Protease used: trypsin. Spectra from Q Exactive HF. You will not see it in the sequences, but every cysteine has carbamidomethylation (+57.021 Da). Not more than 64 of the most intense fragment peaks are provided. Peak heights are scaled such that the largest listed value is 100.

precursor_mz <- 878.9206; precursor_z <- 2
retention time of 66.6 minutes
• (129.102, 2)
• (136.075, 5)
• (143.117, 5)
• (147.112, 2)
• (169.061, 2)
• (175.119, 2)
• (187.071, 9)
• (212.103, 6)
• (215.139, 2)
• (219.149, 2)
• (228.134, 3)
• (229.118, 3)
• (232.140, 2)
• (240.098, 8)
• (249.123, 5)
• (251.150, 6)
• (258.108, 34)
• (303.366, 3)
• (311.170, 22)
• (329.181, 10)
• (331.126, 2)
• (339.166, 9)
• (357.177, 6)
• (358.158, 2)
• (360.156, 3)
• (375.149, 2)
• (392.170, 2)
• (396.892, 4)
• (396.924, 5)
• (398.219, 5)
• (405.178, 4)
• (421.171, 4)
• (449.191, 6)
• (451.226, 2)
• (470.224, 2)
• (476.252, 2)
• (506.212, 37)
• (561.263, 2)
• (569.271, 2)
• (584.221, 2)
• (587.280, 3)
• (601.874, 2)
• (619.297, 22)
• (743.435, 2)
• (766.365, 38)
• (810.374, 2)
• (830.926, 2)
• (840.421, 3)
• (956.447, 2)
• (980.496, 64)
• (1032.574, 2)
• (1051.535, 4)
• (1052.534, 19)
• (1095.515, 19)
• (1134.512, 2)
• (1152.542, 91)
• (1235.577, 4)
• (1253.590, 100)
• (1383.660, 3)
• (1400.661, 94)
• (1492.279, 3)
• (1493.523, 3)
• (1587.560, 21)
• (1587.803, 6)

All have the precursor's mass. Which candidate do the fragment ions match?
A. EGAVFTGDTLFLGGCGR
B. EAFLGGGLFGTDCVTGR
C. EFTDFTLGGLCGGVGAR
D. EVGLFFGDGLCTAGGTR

A, i.e. EGAVFTGDTLFLGGCGR. A count of matched b and y ions gives 15 for A, 2 for B, 1 for C and 2 for D.

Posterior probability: 99%
Assigned peaks: 175.12: y1, 232.14: y2, 392.17: y3, 449.19: y4, 506.21: y5, 619.30: y6, 766.37: y7, 980.50: y9, 1095.52: y10, 1152.54: y11, 1253.59: y12, 1400.66: y13, 187.07: b2, 258.11: b3, 357.18: b4, 1235.58: y12-H2O, 169.06: b2-H2O, 240.10: b3-H2O, 339.17: b4-H2O, 587.28: b6-H2O, 329.18: a4, 215.14: int TL, 228.13: int GAV, 249.12: int FT, 375.15: int TGDT, 421.17: int FTGD